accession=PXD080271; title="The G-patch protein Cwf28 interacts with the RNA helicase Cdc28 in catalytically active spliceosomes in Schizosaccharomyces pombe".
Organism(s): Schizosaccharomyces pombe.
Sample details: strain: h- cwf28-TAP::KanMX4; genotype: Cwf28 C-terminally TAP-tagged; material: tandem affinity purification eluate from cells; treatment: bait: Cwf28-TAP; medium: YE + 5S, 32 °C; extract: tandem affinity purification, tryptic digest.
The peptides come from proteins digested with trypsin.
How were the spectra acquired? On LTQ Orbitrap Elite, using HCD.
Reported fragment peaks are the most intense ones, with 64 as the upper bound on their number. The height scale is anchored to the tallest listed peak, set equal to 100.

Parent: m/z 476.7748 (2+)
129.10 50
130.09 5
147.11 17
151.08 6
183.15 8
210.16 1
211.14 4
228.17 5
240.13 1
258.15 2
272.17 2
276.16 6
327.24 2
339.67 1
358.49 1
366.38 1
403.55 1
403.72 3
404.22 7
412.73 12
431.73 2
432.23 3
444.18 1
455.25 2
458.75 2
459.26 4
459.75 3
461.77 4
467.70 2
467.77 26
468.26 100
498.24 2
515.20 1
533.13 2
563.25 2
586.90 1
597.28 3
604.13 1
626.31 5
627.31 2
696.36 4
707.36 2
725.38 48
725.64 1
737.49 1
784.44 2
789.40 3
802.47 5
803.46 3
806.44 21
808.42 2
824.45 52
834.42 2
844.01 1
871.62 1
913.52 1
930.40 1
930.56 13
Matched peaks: 147.11 [y1 +K]; 626.31 [y5]; 725.38 [y6 +V]; 824.45 [y7 +V]; 412.73 [y7(2+)]; 228.17 [b2 +KV]; 327.24 [b3 +V]; 806.44 [b7]; 129.10 [y1-18]; 130.09 [y1-17]; 707.36 [y6-18]; 404.22 [y7-17(2+)]; 210.16 [b2-18]; 211.14 [b2-17]; 467.77 [parent-18(2+)]; 468.26 [parent-17(2+)]
Ranked matches:
  KVVQSLEK with a sodium ion in place of a proton (+21.982 Da); the site is not settled [fairly confident]
Observed mass: 951.535 Da